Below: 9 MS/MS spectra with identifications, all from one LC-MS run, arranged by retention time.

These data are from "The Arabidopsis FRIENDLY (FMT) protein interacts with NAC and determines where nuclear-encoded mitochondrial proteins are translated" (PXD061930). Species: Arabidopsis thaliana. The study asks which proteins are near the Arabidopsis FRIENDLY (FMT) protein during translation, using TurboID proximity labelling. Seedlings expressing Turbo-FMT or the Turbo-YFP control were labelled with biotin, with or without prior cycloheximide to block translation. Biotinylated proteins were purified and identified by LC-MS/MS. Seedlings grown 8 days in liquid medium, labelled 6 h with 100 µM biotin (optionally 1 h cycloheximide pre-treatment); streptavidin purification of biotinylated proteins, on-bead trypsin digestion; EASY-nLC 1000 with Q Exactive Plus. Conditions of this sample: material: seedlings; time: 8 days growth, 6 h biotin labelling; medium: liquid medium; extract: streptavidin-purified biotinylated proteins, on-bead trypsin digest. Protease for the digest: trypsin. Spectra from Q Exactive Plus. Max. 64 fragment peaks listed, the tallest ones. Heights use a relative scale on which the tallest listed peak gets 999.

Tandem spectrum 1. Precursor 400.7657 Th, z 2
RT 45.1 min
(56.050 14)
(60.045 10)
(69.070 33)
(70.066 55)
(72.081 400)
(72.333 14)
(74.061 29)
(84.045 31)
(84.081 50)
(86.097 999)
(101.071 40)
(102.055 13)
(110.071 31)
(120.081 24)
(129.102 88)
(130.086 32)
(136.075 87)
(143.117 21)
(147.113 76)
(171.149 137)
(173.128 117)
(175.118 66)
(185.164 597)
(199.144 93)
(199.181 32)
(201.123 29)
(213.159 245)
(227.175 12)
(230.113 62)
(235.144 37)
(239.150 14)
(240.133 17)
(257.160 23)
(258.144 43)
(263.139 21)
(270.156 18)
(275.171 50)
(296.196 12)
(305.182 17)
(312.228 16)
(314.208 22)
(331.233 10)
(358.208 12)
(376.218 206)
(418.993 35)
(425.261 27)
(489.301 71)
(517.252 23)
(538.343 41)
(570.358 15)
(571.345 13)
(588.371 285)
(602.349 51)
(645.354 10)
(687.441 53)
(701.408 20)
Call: IVVITQK (prob. 99%)
PTMs: none | Formula: C37H69N9O10 | Calculated monoisotopic mass: 799.5167 Da | Precursor error: +0.1 ppm | Order taken from the database: none
Assignments: 147.113: y1 +K, 275.171: y2 +Q, 376.218: y3 +T, 489.301: y4 +I, 588.371: y5 +V, 687.441: y6 +V, 213.159: b2 +IV, 312.228: b3 +V, 129.102: y1-H2O, 130.086: y1-NH3, 257.160: y2-H2O, 258.144: y2-NH3, 358.208: y3-H2O, 570.358: y5-H2O, 571.345: y5-NH3, 185.164: a2, 171.149: int(VV-CO), 199.144: int(VV), 230.113: int(TQ), 296.196: int(VIT-H2O), 314.208: int(VIT), 72.081: imm. V, 74.061: imm. T, 84.045: imm. Q-NH3, 84.081: imm. K-NH3, 86.097: imm. L/I, 101.071: imm. Q

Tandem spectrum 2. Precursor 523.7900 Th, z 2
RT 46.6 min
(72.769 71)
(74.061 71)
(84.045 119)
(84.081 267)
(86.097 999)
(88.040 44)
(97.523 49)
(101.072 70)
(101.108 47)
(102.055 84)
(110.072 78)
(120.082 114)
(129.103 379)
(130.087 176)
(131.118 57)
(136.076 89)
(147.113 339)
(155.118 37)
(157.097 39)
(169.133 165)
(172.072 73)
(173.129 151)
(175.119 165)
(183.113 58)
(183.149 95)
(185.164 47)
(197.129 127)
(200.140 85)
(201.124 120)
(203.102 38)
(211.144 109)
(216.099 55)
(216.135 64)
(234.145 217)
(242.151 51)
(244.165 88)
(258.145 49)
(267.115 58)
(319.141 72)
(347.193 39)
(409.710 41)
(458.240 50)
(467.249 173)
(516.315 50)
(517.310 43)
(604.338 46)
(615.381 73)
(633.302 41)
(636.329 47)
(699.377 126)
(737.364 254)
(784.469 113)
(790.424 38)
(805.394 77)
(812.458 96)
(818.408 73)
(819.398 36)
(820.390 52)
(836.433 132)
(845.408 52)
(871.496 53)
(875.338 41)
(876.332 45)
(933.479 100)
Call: LPVTSSVSEK (prob. 99%)
PTMs: none | Formula: C45H79N11O17 | Calculated monoisotopic mass: 1045.5655 Da | Precursor error: -0.1 ppm | Order taken from the database: S5-E9
Assignments: 147.113: y1 +K, 636.329: y6, 737.364: y7 +T, 836.433: y8 +V, 933.479: y9 +P, 467.249: y9++, 211.144: b2 +LP, 129.103: y1-H2O, 130.087: y1-NH3, 258.145: y2-H2O, 819.398: y8-NH3, 409.710: y8-H2O++, 458.240: y9-H2O++, 183.149: a2, 74.061: imm. T, 84.045: imm. E-H2O, 84.081: imm. K-NH3, 86.097: imm. L/I, 101.108: imm. K, 102.055: imm. E

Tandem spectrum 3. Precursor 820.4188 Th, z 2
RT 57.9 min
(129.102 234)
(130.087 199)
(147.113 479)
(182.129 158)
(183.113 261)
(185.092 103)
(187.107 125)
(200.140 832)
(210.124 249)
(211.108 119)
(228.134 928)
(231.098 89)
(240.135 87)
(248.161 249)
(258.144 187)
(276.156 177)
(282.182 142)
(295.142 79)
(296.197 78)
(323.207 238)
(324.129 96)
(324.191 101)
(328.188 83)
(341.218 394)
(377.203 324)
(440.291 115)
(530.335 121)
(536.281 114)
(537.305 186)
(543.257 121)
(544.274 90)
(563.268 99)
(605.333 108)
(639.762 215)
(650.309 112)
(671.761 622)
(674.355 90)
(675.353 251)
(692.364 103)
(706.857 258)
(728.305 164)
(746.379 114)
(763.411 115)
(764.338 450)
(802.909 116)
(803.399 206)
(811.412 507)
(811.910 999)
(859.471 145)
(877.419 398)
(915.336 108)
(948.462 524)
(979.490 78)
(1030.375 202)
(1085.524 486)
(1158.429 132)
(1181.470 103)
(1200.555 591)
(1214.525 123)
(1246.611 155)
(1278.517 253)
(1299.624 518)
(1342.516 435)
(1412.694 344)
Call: QVIVDHALSNGETEK (prob. 99%)
PTMs: none | Formula: C69H114N20O26 | Calculated monoisotopic mass: 1638.8213 Da | Precursor error: +1.1 ppm | Order taken from the database: Q1-V2, S9-N10, G11-E12
Assignments: 147.113: y1 +K, 276.156: y2 +E, 377.203: y3 +T, 563.268: y5 +GE, 764.338: y7 +SN, 877.419: y8 +L, 948.462: y9 +A, 1085.524: y10 +H, 543.257: y10++, 1200.555: y11 +D, 1299.624: y12 +V, 650.309: y12++, 1412.694: y13 +I, 706.857: y13++, 228.134: b2 +QV, 341.218: b3 +I, 440.291: b4 +V, 692.364: b6 +DH, 763.411: b7 +A, 129.102: y1-H2O, 130.087: y1-NH3, 258.144: y2-H2O, 210.124: b2-H2O, 211.108: b2-NH3, 323.207: b3-H2O, 324.191: b3-NH3, 537.305: b5-H2O, 674.355: b6-H2O, 675.353: b6-NH3, 746.379: b7-NH3, 859.471: b8-NH3, 1246.611: b12-NH3, 200.140: a2, 811.412: precursor-H2O++, 811.910: precursor-NH3++, 231.098: int(ET), 324.129: int(DHA), 328.188: int(IVD)

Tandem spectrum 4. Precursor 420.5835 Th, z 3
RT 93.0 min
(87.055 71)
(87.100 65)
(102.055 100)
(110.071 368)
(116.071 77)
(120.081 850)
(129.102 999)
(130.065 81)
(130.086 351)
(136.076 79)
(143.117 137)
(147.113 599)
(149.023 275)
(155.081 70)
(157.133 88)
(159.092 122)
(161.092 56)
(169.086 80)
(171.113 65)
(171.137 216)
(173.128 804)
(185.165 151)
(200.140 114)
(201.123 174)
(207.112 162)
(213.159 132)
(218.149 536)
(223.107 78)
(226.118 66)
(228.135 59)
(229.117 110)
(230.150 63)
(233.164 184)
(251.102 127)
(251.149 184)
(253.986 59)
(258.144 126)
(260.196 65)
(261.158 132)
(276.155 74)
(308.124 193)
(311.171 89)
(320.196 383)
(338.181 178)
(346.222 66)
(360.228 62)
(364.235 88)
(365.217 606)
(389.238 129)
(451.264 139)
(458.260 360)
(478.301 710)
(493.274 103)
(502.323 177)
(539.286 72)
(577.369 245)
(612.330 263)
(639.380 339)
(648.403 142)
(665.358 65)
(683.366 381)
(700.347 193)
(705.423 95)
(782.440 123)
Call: TKLDPGAVLFAK (prob. 99%)
PTMs: none | Formula: C59H98N14O16 | Calculated monoisotopic mass: 1258.7285 Da | Precursor error: +0.1 ppm | Order taken from the database: T1-K2, L3-D4
Assignments: 147.113: y1 +K, 218.149: y2 +A, 365.217: y3 +F, 478.301: y4 +L, 577.369: y5 +V, 648.403: y6 +A, 705.423: y7 +G, 230.150: b2 +TK, 458.260: b4 +LD, 612.330: b6 +PG, 683.366: b7 +A, 782.440: b8 +V, 129.102: y1-H2O, 130.086: y1-NH3, 200.140: y2-H2O, 201.123: y2-NH3, 665.358: b7-H2O, 143.117: int(AV-CO), 155.081: int(PG), 171.113: int(AV), 185.165: int(VL-CO), 213.159: int(VL), 226.118: int(PGA), 228.135: int(GAV), 229.117: int(LD), 233.164: int(LF-CO), 261.158: int(LF), 360.228: int(VLF), 120.081: imm. F

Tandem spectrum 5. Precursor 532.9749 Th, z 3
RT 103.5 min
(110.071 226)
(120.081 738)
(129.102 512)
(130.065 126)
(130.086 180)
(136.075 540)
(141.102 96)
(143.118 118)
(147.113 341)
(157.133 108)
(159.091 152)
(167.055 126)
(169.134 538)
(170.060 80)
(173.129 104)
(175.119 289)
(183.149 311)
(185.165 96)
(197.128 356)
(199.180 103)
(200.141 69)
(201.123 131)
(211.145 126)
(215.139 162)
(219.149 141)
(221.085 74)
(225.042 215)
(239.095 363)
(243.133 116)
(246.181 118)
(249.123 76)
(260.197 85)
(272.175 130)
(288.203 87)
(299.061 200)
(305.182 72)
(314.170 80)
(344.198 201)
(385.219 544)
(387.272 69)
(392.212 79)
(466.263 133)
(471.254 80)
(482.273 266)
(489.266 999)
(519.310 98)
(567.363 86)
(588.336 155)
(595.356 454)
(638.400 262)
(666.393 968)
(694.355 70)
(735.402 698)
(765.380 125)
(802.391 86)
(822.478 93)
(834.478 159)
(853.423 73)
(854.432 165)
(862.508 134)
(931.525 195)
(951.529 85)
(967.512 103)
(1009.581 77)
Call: RLDPLAPVFVPSSAK (prob. 99%)
PTMs: none | Formula: C74H121N19O20 | Calculated monoisotopic mass: 1595.9035 Da | Precursor error: -0.4 ppm | Order taken from the database: R1-D3, S13-A14
Assignments: 147.113: y1 +K, 305.182: y3 +SA, 392.212: y4 +S, 489.266: y5 +P, 588.336: y6 +V, 735.402: y7 +F, 834.478: y8 +V, 931.525: y9 +P, 466.263: y9++, 385.219: b3 +RLD, 482.273: b4 +P, 595.356: b5 +L, 666.393: b6 +A, 862.508: b8 +PV, 1009.581: b9 +F, 129.102: y1-H2O, 130.086: y1-NH3, 200.141: y2-H2O, 201.123: y2-NH3, 471.254: y5-H2O, 567.363: a5, 638.400: a6, 169.134: int(PV-CO), 183.149: int(PL-CO), 197.128: int(PV), 211.145: int(PL), 344.198: int(PVF), 120.081: imm. F

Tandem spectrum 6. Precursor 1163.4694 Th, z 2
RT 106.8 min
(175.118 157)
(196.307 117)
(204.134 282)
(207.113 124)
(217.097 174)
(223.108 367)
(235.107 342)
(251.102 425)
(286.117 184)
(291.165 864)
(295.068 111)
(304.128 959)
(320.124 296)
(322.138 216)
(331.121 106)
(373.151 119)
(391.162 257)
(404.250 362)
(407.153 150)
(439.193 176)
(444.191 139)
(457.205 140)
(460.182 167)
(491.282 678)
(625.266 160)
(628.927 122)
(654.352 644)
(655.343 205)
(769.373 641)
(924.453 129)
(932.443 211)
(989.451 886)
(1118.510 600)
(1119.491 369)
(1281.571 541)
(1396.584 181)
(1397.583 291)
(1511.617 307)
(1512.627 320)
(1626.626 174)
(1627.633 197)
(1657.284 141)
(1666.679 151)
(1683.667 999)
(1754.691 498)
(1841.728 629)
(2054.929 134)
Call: FSSYSAGDDDYEGYDYSLSGK (prob. 99%)
PTMs: none | Formula: C102H136N22O41 | Calculated monoisotopic mass: 2324.9233 Da | Precursor error: +0.4 ppm | Order taken from the database: F1-S2, G20-K21
Assignments: 204.134: y2 +GK, 291.165: y3 +S, 404.250: y4 +L, 491.282: y5 +S, 654.352: y6 +Y, 769.373: y7 +D, 932.443: y8 +Y, 989.451: y9 +G, 1118.510: y10 +E, 1281.571: y11 +Y, 1396.584: y12 +D, 1511.617: y13 +D, 1626.626: y14 +D, 1683.667: y15 +G, 1754.691: y16 +A, 1841.728: y17 +S, 235.107: b2 +FS, 322.138: b3 +S, 217.097: b2-H2O, 304.128: b3-H2O, 625.266: b6-H2O, 207.113: a2, 223.108: int(SY-CO), 251.102: int(SY), 1397.583: y12 13C, 1512.627: y13 13C, 1627.633: y14 13C

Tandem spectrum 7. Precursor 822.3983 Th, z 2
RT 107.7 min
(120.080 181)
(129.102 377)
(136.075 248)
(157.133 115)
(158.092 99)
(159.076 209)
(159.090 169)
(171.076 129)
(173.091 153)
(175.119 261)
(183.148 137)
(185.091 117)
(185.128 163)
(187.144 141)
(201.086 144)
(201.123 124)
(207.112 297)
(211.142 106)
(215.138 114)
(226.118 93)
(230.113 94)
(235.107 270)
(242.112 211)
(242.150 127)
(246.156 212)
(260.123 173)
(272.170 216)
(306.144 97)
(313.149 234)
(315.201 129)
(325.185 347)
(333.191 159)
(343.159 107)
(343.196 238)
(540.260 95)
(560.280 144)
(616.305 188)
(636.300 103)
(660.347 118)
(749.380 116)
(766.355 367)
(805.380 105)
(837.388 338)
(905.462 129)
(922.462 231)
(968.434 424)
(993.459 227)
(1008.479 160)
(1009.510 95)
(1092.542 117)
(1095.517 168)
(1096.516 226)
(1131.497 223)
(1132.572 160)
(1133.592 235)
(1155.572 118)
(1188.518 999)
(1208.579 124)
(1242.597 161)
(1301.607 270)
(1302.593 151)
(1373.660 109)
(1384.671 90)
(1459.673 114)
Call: IAGTIGYMAPEYAMR (prob. 99%)
PTMs: none | Formula: C73H114N18O21S2 | Calculated monoisotopic mass: 1642.7847 Da | Precursor error: -1.6 ppm | Order taken from the database: I1-A2, P10-E11, Y12-M14
Assignments: 175.119: y1 +R, 540.260: y4 +YAM, 766.355: y6 +PE, 837.388: y7 +A, 968.434: y8 +M, 1131.497: y9 +Y, 1188.518: y10 +G, 1301.607: y11 +I, 1459.673: y13 +GT, 185.128: b2 +IA, 242.150: b3 +G, 343.196: b4 +T, 158.092: y1-NH3, 325.185: b4-H2O, 157.133: a2, 315.201: a4, 230.113: int(AGT), 136.075: imm. Y

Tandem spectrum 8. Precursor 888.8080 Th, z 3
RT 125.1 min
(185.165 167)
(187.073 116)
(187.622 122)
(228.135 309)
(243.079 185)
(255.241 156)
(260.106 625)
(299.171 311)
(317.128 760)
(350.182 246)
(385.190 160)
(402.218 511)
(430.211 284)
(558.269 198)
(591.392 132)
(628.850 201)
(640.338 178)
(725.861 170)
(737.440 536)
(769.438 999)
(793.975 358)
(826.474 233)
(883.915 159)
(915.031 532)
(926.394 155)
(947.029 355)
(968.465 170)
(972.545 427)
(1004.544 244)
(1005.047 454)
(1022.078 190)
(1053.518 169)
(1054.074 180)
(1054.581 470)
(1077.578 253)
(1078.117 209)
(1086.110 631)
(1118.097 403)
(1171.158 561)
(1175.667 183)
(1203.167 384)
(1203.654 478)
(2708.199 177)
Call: MQGIQVDNQLPLAPM[Oxidation]PVLFRPQR (prob. 90%)
PTMs: oxidation on M15 | Formula: C118H194N34O32S2 | Calculated monoisotopic mass: 2663.4040 Da | Precursor error: -0.7 ppm | Order taken from the database: M1-Q2, N8-L10, P11-A13, P14-R23
Assignments: 628.850: y10++, 769.438: y13++ +PLA, 947.029: y16++ +NQL, 1004.544: y17++ +D, 1054.074: y18++ +V, 1118.097: y19++ +Q, 1203.167: y21++ +GI, 260.106: b2 +MQ, 317.128: b3 +G, 430.211: b4 +I, 558.269: b5 +Q, 737.440: y13-CH4SO++, 915.031: y16-CH4SO++, 972.545: y17-CH4SO++, 1022.078: y18-CH4SO++, 1086.110: y19-CH4SO++, 1171.158: y21-CH4SO++, 243.079: b2-NH3, 402.218: a4, 299.171: int(QGI), 1005.047: y17++ 13C

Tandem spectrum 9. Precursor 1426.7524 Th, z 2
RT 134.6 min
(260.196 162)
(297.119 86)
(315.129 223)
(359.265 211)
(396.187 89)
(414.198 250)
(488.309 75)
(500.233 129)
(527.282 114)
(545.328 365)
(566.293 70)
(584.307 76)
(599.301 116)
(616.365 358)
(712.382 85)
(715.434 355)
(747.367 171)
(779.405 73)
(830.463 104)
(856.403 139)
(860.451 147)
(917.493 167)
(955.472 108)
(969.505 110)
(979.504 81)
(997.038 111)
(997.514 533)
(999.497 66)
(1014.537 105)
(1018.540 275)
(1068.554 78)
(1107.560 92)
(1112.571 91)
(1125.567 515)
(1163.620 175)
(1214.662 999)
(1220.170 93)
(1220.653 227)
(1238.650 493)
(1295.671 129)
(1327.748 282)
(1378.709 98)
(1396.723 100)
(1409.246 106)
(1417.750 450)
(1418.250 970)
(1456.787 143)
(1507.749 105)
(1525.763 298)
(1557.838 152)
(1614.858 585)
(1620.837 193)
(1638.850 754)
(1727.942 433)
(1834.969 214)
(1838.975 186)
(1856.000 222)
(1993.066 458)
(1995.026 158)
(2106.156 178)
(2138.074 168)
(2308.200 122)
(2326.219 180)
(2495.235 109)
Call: EGQVIGYLHQLGTELPVTSDVAGEVLK (prob. 99%)
PTMs: none | Formula: C127H206N32O42 | Calculated monoisotopic mass: 2851.4967 Da | Precursor error: -2.3 ppm | Order taken from the database: E1-Q3, P16-V17, L26-K27
Assignments: 260.196: y2 +LK, 359.265: y3 +V, 488.309: y4 +E, 545.328: y5 +G, 616.365: y6 +A, 715.434: y7 +V, 830.463: y8 +D, 917.493: y9 +S, 1018.540: y10 +T, 1214.662: y12 +PV, 1327.748: y13 +L, 1456.787: y14 +E, 1557.838: y15 +T, 1614.858: y16 +G, 1727.942: y17 +L, 1856.000: y18 +Q, 1993.066: y19 +H, 997.038: y19++, 2106.156: y20 +L, 2326.219: y22 +GY, 1163.620: y22++, 1220.170: y23++ +I, 315.129: b3 +EGQ, 414.198: b4 +V, 527.282: b5 +I, 584.307: b6 +G, 747.367: b7 +Y, 860.451: b8 +L, 997.514: b9 +H, 1125.567: b10 +Q, 1238.650: b11 +L, 1295.671: b12 +G, 1396.723: b13 +T, 1525.763: b14 +E, 1638.850: b15 +L, 1834.969: b17 +PV, 2138.074: b20 +TSD, 2308.200: b22 +VA, 1838.975: y18-NH3, 297.119: b3-H2O, 396.187: b4-H2O, 566.293: b6-H2O, 979.504: b9-H2O, 1107.560: b10-H2O, 1378.709: b13-H2O, 1507.749: b14-H2O, 1620.837: b15-H2O, 1417.750: precursor-H2O++, 1418.250: precursor-NH3++, 500.233: int(PVTSD), 599.301: int(PVTSDV)